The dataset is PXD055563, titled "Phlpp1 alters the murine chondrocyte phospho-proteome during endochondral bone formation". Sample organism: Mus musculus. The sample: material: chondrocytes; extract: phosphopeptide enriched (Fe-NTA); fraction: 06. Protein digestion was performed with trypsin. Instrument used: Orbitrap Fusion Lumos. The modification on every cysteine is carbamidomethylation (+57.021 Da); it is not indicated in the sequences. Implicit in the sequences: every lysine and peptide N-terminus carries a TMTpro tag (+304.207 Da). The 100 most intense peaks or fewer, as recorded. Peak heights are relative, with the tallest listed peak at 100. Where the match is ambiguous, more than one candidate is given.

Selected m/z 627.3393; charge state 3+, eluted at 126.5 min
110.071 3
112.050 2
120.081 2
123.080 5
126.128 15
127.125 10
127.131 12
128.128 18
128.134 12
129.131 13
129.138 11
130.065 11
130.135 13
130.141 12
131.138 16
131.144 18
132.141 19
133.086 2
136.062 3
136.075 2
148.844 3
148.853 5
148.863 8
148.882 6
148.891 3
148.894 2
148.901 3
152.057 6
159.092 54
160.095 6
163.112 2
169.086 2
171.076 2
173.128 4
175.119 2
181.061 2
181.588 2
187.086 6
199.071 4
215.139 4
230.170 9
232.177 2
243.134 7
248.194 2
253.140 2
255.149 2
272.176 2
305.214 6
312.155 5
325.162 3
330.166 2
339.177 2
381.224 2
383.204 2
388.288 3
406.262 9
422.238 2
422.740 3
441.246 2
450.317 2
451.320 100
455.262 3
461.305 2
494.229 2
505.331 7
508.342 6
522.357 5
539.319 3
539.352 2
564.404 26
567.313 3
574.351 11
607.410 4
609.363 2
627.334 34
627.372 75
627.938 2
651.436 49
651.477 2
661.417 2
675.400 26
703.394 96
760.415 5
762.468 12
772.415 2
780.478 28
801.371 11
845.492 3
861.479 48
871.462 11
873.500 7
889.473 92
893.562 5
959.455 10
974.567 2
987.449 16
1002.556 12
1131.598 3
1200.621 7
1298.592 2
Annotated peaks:
y1 451.320
y2 564.404
y3 651.436
y4 780.478
y5 893.562
b1 406.262
b2 505.331
b4 801.371
b5 987.449
y4-H2O 762.468
b3-H3PO4 574.351
b4-H3PO4 703.394
b5-H3PO4 889.473
b6-H3PO4 1002.556
b7-H3PO4 1131.598
b8-H2O 1298.592
a5 959.455
internal LE-CO 215.139
internal LE 243.134
internal LES-H2O 312.155
internal LES 330.166
immonium W 159.092
cleaved tag 305.214
tag reporter 126.128
tag reporter 127.125
tag reporter 127.131
tag reporter 128.128
tag reporter 128.134
tag reporter 129.131
tag reporter 129.138
tag reporter 130.135
tag reporter 130.141
tag reporter 131.138
tag reporter 131.144
tag reporter 132.141
immonium W M+1 160.095
Interpretation: TVS(ph)EWLESIK
Reliability: confident
Elemental formula: C70[13C]14H137N14[15N]4O27P
Calculated mass: 1878.9989 Da
From protein: Ephrin type-A receptor 2 (Epha2, Q03145)
Location: 909-918
Precursor neutral mass: 1878.996 Da